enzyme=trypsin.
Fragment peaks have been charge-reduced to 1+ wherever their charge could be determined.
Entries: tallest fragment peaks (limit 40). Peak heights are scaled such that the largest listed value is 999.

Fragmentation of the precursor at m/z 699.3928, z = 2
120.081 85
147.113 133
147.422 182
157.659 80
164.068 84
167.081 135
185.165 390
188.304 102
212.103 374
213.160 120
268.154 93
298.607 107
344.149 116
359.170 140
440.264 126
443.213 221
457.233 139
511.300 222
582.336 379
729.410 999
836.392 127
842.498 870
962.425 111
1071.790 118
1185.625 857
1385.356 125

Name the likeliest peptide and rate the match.
LVDDLLFAAPAPR [0.99]

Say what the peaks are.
[(440.264, "y4"), (511.300, "y5 +A"), (582.336, "y6 +A"), (729.410, "y7 +F"), (842.498, "y8 +L"), (1185.625, "y11 +DDL"), (213.160, "b2 +LV"), (443.213, "b4 +DD"), (185.165, "a2"), (457.233, "internal DDLL"), (120.081, "imm. F")]

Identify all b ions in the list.
b2 and b4.